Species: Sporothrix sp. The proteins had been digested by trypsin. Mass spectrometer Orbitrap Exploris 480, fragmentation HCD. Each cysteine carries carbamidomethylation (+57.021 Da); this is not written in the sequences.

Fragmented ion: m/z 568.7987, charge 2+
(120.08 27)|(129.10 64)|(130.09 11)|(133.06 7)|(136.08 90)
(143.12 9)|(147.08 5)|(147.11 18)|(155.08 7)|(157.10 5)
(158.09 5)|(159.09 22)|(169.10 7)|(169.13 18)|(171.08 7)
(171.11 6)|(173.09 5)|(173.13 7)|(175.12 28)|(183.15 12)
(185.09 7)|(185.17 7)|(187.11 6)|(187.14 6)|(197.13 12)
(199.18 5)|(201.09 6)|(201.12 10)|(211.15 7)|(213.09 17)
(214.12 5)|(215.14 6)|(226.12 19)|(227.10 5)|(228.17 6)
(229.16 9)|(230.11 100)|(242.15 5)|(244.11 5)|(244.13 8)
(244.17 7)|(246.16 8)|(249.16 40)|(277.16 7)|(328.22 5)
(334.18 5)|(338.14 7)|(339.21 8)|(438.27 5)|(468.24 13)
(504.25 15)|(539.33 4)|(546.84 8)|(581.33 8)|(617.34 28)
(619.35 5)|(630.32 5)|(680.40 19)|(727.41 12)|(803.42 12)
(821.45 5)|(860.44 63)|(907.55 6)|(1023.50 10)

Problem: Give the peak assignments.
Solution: 175.12 y(1); 504.25 y(4); 617.34 y(5); 803.42 y(6); 860.44 y(7); 1023.50 y(8); 277.16 b(2); 334.18 b(3); 158.09 y(1)-NH3; 249.16 a(2); 136.08 immonium Y; 159.09 immonium W

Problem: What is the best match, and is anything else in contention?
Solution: LYGWIQNSR (confident)

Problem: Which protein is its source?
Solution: aspartate--tRNA ligase (SEUCBS140593_001181, A0ABP0AW20, Sporothrix eucalyptigena), residues 126 to 134; the same sequence is also encoded elsewhere (other genes: 2).